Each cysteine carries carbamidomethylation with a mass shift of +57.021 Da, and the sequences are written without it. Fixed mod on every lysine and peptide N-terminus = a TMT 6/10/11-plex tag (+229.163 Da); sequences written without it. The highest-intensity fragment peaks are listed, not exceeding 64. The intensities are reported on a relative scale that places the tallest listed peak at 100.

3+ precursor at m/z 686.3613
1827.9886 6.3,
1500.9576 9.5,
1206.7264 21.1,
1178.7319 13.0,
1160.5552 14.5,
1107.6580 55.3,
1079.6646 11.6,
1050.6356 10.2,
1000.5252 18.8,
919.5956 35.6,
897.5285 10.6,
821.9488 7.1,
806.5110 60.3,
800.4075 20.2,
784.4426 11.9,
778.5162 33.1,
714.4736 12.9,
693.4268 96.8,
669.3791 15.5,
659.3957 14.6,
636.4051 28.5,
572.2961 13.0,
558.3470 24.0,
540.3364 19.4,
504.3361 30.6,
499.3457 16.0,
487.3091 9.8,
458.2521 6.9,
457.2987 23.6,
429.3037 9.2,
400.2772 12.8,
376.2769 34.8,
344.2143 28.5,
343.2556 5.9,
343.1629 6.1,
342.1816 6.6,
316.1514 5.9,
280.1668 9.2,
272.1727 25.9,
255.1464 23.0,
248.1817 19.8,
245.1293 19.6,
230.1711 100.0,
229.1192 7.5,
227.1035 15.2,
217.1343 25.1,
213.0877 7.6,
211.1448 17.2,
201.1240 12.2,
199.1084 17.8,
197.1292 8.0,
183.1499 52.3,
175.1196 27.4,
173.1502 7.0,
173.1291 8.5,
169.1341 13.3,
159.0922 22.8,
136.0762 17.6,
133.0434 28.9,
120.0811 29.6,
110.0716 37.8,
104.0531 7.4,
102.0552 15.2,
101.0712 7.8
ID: NITEPLCSLDINWPR
Confidence: 0.99
Modified residues: only the fixed ones
Calculated mass: 2056.0615 Da
Precursor mass error: +0.3 ppm
Intensity explained: 35%
Backbone bonds with an ion: 11 of 14
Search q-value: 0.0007
Species: Homo sapiens
Precursor neutral mass: 2056.062 Da
Assignments: 230.17 -> whole tag, 133.04 -> C(cam) immonium, 344.21 -> b1+, 175.12 -> y1+, 272.17 -> y2+, 558.35 -> b3+, 457.30 -> b2+, 255.15 -> y2-NH3+, 159.09 -> W immonium, 800.41 -> y6+, 540.34 -> b3-H2O+, 1000.53 -> y8+, 669.38 -> b4-H2O+, 102.06 -> E immonium, 1160.56 -> y9+, 572.30 -> y4+, 784.44 -> b5+, 897.53 -> b6+, 429.30 -> a2+, 458.25 -> y3+, 343.16 -> DIN internal, 316.15 -> SLD internal

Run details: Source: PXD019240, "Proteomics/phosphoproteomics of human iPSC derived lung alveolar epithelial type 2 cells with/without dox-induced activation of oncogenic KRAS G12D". Sampled organism(s): Homo sapiens. Sample details: strain: iPSC line with NKX2-1 GFP and SFTPC tdTomato reporters; material: iPSC-derived alveolar epithelial type 2 cells; genotype: doxycycline-inducible KRAS G12D in AAVS1; extract: whole proteome; tmt mix: doxycycline vs vehicle. Proteolysis: trypsin. Note that the instrument was Q Exactive HF-X. Peaks come from MaxQuant's processed lists, in which most multiply charged fragments are given as 1+.